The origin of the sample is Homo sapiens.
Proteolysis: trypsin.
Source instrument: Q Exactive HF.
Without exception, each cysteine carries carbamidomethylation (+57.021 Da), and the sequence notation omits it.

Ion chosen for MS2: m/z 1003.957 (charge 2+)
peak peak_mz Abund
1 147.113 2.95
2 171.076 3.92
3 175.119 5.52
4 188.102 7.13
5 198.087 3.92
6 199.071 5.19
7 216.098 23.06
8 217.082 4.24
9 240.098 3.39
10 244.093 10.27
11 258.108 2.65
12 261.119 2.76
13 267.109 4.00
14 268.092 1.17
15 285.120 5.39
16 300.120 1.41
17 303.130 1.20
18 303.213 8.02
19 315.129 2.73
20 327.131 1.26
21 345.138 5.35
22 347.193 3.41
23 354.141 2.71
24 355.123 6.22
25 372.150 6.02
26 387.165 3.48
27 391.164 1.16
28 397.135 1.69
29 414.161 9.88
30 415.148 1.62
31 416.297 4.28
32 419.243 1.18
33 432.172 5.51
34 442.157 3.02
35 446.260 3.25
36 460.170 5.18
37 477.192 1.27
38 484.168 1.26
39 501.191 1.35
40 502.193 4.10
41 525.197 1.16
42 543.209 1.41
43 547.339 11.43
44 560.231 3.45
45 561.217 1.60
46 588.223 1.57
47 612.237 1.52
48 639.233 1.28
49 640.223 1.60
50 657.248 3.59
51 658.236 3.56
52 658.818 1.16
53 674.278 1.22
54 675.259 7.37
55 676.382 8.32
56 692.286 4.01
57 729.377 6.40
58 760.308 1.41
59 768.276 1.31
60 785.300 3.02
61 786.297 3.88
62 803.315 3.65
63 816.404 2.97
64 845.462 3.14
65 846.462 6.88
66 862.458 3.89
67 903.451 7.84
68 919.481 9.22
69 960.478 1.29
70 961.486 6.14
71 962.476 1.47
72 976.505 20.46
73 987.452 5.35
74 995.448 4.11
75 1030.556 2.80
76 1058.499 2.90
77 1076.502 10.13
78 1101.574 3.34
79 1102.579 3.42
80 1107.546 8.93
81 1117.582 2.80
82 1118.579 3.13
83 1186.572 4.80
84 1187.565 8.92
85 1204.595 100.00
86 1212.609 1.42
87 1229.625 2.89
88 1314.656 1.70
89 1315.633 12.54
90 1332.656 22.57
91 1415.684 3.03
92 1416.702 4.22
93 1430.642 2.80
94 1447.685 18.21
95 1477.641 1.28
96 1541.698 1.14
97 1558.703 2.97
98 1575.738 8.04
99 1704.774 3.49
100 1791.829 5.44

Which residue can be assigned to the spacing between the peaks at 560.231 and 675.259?
The separation is 115.028, consistent with aspartate (D) at residue mass 115.027.

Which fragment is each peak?
- 147.113: y1
- 303.213: y2
- 416.297: y3
- 547.339: y4
- 676.382: y5
- 862.458: y6
- 919.481: y7
- 976.505: y8
- 1107.546: y9
- 1204.595: y10
- 1332.656: y11
- 1447.685: y12
- 1575.738: y13
- 1704.774: y14
- 1791.829: y15
- 216.098: b2
- 303.130: b3
- 432.172: b4
- 560.231: b5
- 675.259: b6
- 803.315: b7
- 1187.565: y10-NH3
- 1314.656: y11-H2O
- 1315.633: y11-NH3
- 1430.642: y12-NH3
- 1558.703: y13-NH3
- 198.087: b2-H2O
- 199.071: b2-NH3
- 285.120: b3-H2O
- 414.161: b4-H2O
- 415.148: b4-NH3
- 543.209: b5-NH3
- 657.248: b6-H2O
- 658.236: b6-NH3
- 785.300: b7-H2O
- 786.297: b7-NH3
- 188.102: a2
- 995.448: precursor-NH3^2+
- 217.082: SE internal
- 240.098: EQ-H2O internal
- 244.093: QD internal
- 258.108: EQ internal
- 327.131: SEQ-H2O internal
- 345.138: SEQ internal
- 372.150: QDQ internal
- 460.170: SEQD internal
- 501.191: EQDQ internal

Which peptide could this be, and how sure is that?
NTSEQDQPMGGWEMIRK
Posterior probability: 99%